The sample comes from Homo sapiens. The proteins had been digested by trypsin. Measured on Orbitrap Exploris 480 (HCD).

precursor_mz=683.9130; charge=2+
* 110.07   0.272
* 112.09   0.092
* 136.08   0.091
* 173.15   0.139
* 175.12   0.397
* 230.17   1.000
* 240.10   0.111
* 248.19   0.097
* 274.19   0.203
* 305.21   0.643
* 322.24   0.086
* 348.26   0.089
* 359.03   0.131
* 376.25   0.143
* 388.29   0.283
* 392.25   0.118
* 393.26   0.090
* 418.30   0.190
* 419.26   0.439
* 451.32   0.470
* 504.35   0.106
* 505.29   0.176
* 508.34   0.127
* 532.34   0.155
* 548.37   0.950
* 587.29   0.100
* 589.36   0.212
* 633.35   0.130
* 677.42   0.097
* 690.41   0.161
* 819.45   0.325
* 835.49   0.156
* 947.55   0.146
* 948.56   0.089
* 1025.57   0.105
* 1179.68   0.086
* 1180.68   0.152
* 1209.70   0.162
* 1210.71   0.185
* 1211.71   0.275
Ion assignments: tag ion at 305.21; b1 at 419.26; y1 at 451.32; a2 at 504.35; b2 at 532.34; y2 at 548.37; b3 at 589.36; y3 at 677.42; b4 at 690.41; b5 at 819.45; y5 at 835.49; y6 at 948.56
Suggested sequence: [TMTpro]-NLGTEPK[TMTpro]
Reliability: secure, 99%
Elemental formula: C48[13C]14H105N11[15N]4O18 | Monoisotopic mass: 1365.8113 Da | Share of listed intensity explained: 42% | Bonds covered: 6 of 6 | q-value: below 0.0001 | Protein match: DNA repair protein XRCC4 (XRCC4, Q13426) | Residues: 279-285